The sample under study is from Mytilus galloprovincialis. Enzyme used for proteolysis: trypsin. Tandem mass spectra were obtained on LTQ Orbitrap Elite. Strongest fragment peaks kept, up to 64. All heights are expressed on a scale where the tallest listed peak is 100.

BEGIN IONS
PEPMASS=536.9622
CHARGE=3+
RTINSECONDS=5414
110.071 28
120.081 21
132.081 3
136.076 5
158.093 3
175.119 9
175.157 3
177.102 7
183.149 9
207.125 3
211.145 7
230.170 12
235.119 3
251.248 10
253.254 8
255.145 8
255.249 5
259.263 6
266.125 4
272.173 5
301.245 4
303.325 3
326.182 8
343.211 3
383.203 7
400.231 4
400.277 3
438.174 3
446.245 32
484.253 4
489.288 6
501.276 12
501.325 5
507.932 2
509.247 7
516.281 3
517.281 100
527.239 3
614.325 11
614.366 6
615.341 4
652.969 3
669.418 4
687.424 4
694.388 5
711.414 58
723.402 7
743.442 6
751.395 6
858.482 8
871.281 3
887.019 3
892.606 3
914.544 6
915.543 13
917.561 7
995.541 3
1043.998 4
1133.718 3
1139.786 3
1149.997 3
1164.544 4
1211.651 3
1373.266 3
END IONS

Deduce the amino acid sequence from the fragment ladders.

Taking the precursor at m/z 536.9622 with its charge of 3+, we get a neutral mass of 1607.865 Da.

Start at 19.018 (water plus a proton) and follow the y series from the C-terminus:
y1 175.119: +156.101 = R
y3 343.211: +168.092 = a gap consistent with A + P
y4 400.231: +57.020 = G
y5 501.276: +101.045 = T
y6 614.366: +113.090 = L/I
y7 711.414: +97.048 = P
y8 858.482: +147.068 = F
y9 995.541: +137.059 = H
Taking the last y ion from MH+ leaves 613.33 = an unresolved gap

b series, N-terminal residue first, counted from a proton (1.007):
b2 446.245: +445.238 = a gap consistent with D + T, or E + S, after taking off the terminal +229.16
b3 517.281: +71.036 = A
b5 751.395: +234.114 = a gap consistent with A + Y, or F + S, or H + P

b 517.281 plus y 995.541 differs from the neutral mass plus two protons by 97.06 = P

Reading, N- to C-terminus: [gap 445.238]APHFPLTG[gap 168.092]R (unresolved stretches are given as masses). Each L may be isoleucine.

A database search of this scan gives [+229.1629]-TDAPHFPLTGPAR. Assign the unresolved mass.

445.238 Da is [+229.1629]-TD, whose residues add up to 445.238.
168.092 Da is PA, whose residues add up to 168.090.
Peptide mass: 1607.862 Da (calculated).

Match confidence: 0.98
Labelled peaks:
y(1)+: 175.119
y(3)+: 343.211
y(4)+: 400.231
y(5)+: 501.276
y(6)+: 614.366
y(7)+: 711.414
y(8)+: 858.482
y(9)+: 995.541
b(2)+: 446.245
b(3)+: 517.281
b(5)+: 751.395
y(1)-NH3+: 158.093
y(3)-NH3+: 326.182
y(4)-NH3+: 383.203
y(5)-NH3+: 484.253
y(7)-NH3+: 694.388
a(3)+: 489.288
a(5)+: 723.402
int(PL-CO): 183.149
int(PH-CO): 207.125
int(PL): 211.145
int(PH): 235.119
imm H: 110.071
imm F: 120.081
tag ion: 230.170